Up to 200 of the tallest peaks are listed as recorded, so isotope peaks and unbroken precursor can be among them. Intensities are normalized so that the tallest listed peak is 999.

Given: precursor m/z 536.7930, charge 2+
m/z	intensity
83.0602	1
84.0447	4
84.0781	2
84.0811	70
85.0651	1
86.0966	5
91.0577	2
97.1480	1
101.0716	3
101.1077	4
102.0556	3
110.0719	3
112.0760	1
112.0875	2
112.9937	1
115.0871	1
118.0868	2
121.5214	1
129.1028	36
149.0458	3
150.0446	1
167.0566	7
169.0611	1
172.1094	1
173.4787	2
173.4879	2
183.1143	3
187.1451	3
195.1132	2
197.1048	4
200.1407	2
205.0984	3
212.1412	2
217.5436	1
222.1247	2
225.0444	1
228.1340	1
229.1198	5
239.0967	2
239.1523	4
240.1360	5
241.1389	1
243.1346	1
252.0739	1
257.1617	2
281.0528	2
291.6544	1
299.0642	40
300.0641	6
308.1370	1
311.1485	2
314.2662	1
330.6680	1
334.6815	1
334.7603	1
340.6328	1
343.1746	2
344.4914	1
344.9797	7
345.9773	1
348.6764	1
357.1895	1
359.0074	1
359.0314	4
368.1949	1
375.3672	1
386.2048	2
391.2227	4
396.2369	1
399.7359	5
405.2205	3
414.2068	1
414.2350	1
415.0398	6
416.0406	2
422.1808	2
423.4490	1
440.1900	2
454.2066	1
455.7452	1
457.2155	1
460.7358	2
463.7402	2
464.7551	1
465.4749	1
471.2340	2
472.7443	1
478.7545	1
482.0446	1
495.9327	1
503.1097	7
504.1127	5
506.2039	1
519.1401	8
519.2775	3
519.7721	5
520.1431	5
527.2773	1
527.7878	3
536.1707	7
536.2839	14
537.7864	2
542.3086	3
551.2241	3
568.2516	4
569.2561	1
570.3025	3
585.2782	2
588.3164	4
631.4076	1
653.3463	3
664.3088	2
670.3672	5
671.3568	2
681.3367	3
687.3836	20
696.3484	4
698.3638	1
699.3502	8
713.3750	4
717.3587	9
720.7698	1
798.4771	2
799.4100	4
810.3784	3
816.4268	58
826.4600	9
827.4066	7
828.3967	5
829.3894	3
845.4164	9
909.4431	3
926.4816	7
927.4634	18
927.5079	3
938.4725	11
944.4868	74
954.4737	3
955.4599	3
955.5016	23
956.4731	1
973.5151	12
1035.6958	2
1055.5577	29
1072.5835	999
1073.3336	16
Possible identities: {"KQEGRNIEV": "90%"}
Precursor error: +3.9 ppm
Explained intensity: 20%
Protein: COP9 signalosome complex subunit 6 (COPS6, Q7L5N1)
Precursor neutral mass: 1071.571 Da
Order not shown by the fragments: G4-N6
Assignments: Imm-E-H2O at 84.0447 | Imm-K-NH3 at 84.0811 | Imm-L/I at 86.0966 | Imm-Q at 101.0716 | a1 at 101.1077 | Imm-E at 102.0556 | Imm-R-NH3 at 112.0875 | y1 at 118.0868 | y2-H2O at 229.1198 | b2-H2O at 239.1523 | b2-NH3 at 240.1360 | b2-NH3 isotope at 241.1389 | b2 at 257.1617 | b5-NH3 2+ at 291.6544 | b6-NH3 2+ at 348.6764 | b6 2+ at 357.1895 | b3-H2O at 368.1949 | b3 at 386.2048 | b7-NH3 2+ at 405.2205 | y8-H2O 2+ at 463.7402 | y8 2+ at 472.7443 | parent-H2O 2+ at 527.7878 | y6 at 687.3836 | b6-NH3 at 696.3484 | b6 at 713.3750 | y7-NH3 at 799.4100 | y7 at 816.4268 | b7 at 826.4600 | y8-H2O at 926.4816 | y8-NH3 at 927.4634 | b8-NH3 at 938.4725 | y8 at 944.4868 | b8 at 955.5016

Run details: The biological material was derived from Homo sapiens. The sample: run type: fraction series; strain: SK-N-MC expressing HLA-A*02:01; material: cells; health: Ewing sarcoma; treatment: untreated; extract: HLA class I peptides (bb7.2 immunoprecipitation); fraction: 1. Take into account that no protease digestion was applied to these peptides. Analysis was carried out on Orbitrap Fusion.